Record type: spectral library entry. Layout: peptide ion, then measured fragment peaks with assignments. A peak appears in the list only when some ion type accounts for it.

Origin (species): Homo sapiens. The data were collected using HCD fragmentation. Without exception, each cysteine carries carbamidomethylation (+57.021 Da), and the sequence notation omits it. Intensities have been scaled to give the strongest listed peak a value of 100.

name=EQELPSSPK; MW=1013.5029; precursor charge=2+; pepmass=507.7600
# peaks
Masse 515.285 Int. 100 <y5>
Masse 240.099 Int. 67 <b2-H2O>
Masse 369.141 Int. 37 <b3-H2O>
Masse 244.167 Int. 32 <y2>
Masse 757.408 Int. 13 <y7>
Masse 331.199 Int. 12 <y3>
Masse 628.369 Int. 11 <y6>
Masse 129.103 Int. 10 <y1-H2O>
Masse 226.156 Int. 10 <y2-H2O>
Masse 241.083 Int. 9 <b2-NH3>
Masse 313.189 Int. 8 <y3-H2O>
Masse 418.232 Int. 7 <y4>
Masse 147.113 Int. 7 <y1>
Masse 497.276 Int. 7 <y5-H2O>
Masse 130.087 Int. 4 <y1-NH3>
Masse 258.146 Int. 3 <y5^2+>
//
P(correct): 99%